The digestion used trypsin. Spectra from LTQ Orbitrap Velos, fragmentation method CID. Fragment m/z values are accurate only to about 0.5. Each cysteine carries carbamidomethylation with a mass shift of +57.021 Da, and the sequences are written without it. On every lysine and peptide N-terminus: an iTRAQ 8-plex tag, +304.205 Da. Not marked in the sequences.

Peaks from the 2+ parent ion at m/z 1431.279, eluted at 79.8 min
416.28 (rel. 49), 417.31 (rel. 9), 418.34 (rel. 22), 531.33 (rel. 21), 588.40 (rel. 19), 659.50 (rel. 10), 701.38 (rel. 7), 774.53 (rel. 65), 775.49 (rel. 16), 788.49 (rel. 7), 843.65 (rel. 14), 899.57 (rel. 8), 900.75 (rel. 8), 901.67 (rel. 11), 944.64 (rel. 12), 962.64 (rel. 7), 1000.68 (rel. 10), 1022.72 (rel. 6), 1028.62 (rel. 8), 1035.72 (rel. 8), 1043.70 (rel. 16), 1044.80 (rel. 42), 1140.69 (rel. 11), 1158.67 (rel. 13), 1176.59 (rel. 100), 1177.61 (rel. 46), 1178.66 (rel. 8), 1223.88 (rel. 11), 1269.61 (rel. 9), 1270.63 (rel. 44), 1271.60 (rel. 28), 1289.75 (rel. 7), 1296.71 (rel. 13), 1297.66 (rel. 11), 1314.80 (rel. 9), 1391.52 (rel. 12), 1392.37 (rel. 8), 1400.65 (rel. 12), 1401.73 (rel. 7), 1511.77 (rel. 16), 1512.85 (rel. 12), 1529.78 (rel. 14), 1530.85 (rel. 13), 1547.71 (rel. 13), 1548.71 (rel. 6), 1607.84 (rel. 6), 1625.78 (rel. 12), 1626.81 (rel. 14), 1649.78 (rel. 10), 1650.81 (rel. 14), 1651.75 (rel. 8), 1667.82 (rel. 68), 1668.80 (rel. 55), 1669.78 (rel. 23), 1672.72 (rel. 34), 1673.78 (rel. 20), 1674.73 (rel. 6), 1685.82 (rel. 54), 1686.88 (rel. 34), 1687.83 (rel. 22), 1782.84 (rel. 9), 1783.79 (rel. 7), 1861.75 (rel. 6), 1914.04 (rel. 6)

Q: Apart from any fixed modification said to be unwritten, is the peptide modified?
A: Nope.

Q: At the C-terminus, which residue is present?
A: That is arginine (R).

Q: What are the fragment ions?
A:
ion	m/z
y4	416.28
y7 +IGD	701.38
y8 +S	788.49
y9 +L	901.67
y10 +V	1000.68
y13 +TGR	1314.80
y16 +LEE	1685.82
y16^2	843.65
y20^2	1044.80
b1 +I	418.34
b4 +LGA	659.50
b5 +D	774.53
b7 +TS	962.64
b9 +VD	1176.59
b10 +L	1289.75
b12 +EE	1547.71
b21^2	1223.88
y13-H2O	1296.71
y20-H2O^2	1035.72
b7-H2O	944.64
b8-H2O	1043.70
b9-H2O	1158.67
b11-H2O	1400.65
b12-H2O	1529.78
y5 or b2	531.33
b3 or y6	588.40
y4 M+1	417.31
b5 M+1	775.49
b9 M+1	1177.61
y13-H2O M+1	1297.66
b12-H2O M+1	1530.85
b12 M+1	1548.71
y16 M+1	1686.88

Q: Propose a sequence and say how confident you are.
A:
- ILGADTSVDLEETGRVLSIGDGIAR (confidence 0.99)

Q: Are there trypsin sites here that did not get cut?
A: Cleavage did not occur after R15; the total is 1.

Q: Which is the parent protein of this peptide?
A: ATP synthase F(1) complex subunit alpha, mitochondrial (Atp5f1a, P15999, Rattus norvegicus), residues 59 to 83; it is shared, with other genes numbering 1.

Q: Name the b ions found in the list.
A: b1, b4, b5, b7, b9, b10, b12 and b21.

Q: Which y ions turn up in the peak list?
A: y4, y7, y8, y9, y10, y13, y16 and y20.